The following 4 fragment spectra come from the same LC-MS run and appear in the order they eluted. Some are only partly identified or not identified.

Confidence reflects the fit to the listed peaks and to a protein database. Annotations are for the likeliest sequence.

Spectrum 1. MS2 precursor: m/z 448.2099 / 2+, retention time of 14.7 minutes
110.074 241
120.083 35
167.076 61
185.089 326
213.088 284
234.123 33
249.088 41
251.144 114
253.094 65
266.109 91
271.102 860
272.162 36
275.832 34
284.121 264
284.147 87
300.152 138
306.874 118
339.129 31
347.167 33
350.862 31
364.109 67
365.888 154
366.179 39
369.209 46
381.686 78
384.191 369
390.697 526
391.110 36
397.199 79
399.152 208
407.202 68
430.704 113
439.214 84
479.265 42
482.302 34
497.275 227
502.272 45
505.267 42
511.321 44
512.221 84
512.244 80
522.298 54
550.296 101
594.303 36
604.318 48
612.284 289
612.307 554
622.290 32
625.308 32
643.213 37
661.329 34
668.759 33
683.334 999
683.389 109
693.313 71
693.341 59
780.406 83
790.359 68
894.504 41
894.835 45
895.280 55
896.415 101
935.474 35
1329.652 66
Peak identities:
imm H 110.074
a2+ 185.089
b2+ 213.088
y2-H2O+ 253.094
b3-H2O+ 266.109
y2+ 271.102
b3+ 284.121
internal ADI 300.152
y3-H2O+ 366.179
b7++ 381.686
y3+ 384.191
y7++ 390.697
b4+ 399.152
parent-H2O++ 439.214
y4-H2O+ 479.265
y4+ 497.275
b5+ 512.244
y5-H2O+ 594.303
y5+ 612.307
b6+ 625.308
y6+ 683.334
y7+ 780.406
Peptide: DPADIIHD
Confidence: firm, 99%
Formula: C38H58N10O15; Theoretical neutral mass: 894.4083 Da; Intensity explained: 67%; Backbone bonds with an ion: 7 of 7

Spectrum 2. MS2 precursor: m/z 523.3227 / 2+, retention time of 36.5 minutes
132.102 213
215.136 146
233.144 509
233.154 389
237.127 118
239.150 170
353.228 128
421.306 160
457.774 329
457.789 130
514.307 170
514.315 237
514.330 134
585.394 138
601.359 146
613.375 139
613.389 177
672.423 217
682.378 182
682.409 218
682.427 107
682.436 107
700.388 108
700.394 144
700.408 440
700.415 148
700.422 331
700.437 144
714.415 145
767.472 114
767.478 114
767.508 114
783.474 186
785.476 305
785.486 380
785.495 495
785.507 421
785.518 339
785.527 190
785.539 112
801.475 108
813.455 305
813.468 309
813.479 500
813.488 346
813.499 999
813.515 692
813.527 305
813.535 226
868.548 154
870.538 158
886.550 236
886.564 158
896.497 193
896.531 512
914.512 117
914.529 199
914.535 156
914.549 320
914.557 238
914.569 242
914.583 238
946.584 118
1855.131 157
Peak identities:
y1+ 132.102
y2-H2O+ 215.136
y2+ 233.154
b3+ 353.228
b8++ 457.774
parent-H2O++ 514.315
a5+ 585.394
b5+ 613.389
a6+ 672.423
b6-H2O+ 682.409
b6+ 700.415
a7+ 785.507
b7+ 813.499
a8+ 886.550
b8-H2O+ 896.531
b8+ 914.549
y8+ 946.584
Peptide: VPRLFSLTL
Confidence: good, 95%
Formula: C50H84N12O12; Theoretical neutral mass: 1044.6332 Da; Intensity explained: 32%; Backbone bonds with an ion: 6 of 8

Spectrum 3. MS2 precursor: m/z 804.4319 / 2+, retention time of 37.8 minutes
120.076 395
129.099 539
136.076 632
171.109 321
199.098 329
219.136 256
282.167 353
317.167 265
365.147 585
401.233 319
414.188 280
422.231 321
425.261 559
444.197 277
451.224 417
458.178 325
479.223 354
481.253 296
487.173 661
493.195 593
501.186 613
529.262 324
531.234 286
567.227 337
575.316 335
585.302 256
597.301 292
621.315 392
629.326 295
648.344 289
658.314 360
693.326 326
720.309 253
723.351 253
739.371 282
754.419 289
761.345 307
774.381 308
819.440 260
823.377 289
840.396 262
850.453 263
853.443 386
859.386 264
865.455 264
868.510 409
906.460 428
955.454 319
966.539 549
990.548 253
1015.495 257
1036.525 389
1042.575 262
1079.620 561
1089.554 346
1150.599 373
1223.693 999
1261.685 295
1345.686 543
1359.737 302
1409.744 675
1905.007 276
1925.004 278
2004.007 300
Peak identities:
a2+ 171.109
y10-NH3++ 575.316
b12-NH3++ 621.315
y6-NH3+ 723.351
b9-H2O+ 850.453
y7+ 853.443
b9+ 868.510
y8+ 966.539
y9+ 1079.620
y11+ 1223.693
b13+ 1345.686
y13+ 1409.744
Peptide: TPGEGSLIIRFSSPF
Confidence: good, 95%
Formula: C74H114N18O22; Theoretical neutral mass: 1606.8355 Da; Intensity explained: 24%; Backbone bonds with an ion: 7 of 14

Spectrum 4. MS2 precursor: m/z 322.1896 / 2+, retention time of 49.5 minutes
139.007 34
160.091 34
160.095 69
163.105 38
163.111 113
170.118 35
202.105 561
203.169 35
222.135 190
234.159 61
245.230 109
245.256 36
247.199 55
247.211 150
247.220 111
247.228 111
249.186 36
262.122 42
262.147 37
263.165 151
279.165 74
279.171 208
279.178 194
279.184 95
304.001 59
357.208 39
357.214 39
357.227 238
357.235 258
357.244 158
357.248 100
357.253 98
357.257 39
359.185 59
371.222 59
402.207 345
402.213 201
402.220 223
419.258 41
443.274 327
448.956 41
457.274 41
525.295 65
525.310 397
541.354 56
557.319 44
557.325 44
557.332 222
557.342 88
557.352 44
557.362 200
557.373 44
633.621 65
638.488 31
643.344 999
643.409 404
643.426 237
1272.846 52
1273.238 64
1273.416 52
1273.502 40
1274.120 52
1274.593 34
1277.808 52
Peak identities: none
Peptide: no peptide assigned

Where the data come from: The sample analysed here came from Homo sapiens. Sample details: run type: fraction series; strain: IHW09013; material: HLA-homozygous B lymphoblastoid cells; medium: RPMI with 15% fetal bovine serum and sodium pyruvate; extract: HLA-DQ-bound peptides (SPVL3 antibody affinity eluate); fraction: RP-HPLC fraction 26. The peptides were analyzed without enzymatic digestion. For these measurements the instrument was TripleTOF 5600.